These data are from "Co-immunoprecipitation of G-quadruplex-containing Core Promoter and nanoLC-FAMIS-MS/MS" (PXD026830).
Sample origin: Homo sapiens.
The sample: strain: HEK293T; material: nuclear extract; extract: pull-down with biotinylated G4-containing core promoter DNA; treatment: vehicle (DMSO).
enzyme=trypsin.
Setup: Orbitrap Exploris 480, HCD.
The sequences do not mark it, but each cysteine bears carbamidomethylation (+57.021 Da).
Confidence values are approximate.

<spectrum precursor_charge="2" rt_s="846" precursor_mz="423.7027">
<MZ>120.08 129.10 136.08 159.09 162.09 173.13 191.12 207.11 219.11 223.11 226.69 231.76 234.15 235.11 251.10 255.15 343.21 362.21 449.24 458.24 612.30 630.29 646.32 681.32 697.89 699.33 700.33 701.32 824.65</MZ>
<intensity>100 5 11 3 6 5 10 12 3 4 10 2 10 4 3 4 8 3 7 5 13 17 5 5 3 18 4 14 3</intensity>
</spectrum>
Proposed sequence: FSYSQSK
Certainty: very high, 99%
PTMs: none | Formula: C38H55N9O13 | Calculated monoisotopic mass: 845.3919 Da | Organism: Homo sapiens
Explained peaks: {"120.08": "imm. F", "129.10": "y1-H2O+", "136.08": "imm. Y", "207.11": "a2+", "223.11": "int. SY-CO", "234.15": "y2+", "235.11": "b2+", "251.10": "int. SY", "362.21": "y3+", "449.24": "y4+", "612.30": "y5+", "681.32": "y6-H2O+", "699.33": "y6+"}